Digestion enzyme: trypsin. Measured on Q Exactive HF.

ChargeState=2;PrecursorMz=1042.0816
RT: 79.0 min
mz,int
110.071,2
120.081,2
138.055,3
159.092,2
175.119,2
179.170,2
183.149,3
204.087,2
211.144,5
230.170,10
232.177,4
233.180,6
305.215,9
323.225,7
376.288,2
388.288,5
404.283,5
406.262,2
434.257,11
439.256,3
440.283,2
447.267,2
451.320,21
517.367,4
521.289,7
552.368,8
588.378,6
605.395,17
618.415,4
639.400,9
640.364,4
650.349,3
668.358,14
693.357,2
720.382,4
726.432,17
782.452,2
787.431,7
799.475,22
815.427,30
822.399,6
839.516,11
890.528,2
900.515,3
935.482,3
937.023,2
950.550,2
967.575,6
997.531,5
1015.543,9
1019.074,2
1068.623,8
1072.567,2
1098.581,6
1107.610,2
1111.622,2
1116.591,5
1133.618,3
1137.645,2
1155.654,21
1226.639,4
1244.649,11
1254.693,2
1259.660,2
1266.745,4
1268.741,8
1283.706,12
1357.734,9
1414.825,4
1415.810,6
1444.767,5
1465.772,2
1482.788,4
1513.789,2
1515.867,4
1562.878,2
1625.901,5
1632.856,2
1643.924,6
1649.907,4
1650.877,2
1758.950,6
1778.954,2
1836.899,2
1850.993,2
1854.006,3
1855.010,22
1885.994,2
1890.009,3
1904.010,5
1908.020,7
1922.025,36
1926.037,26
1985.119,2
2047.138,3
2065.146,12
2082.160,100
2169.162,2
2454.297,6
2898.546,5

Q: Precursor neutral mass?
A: 2082.149 Da, calculated as (m/z − 1.00728) × 2.

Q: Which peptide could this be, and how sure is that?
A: [TMTpro]-ESFFISTQLSSTK[TMTpro] - 99%

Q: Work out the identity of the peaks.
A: b(4) (815.427) | y(8) (1155.654) | y(1) (451.320) | y(4) (726.432) | b(3) (668.358) | b(1) (434.257) | y(5) (839.516) | b(8) (1244.649) | tag ion (305.215) | b(9) (1357.734) | b(6) (1015.543) | y(3) (639.400) | y(7) (1068.623) | y(9) (1268.741) | y(2) (552.368) | a(4) (787.431) | b(2) (521.289) | y(10) (1415.810) | y(6) (967.575) | b(7)-H2O (1098.581) | b(7) (1116.591) | b(6)-H2O (997.531) | b(10) (1444.767) | a(3) (640.364) | y(12) (1649.907) | b(8)-H2O (1226.639) | b(3)-H2O (650.349) | a(1) (406.262) | y(6)-NH3 (950.550) | b(12) (1632.856) | y(11) (1562.878) | b(11)-H2O (1513.789) | y(8)-H2O (1137.645) | immonium F (120.081)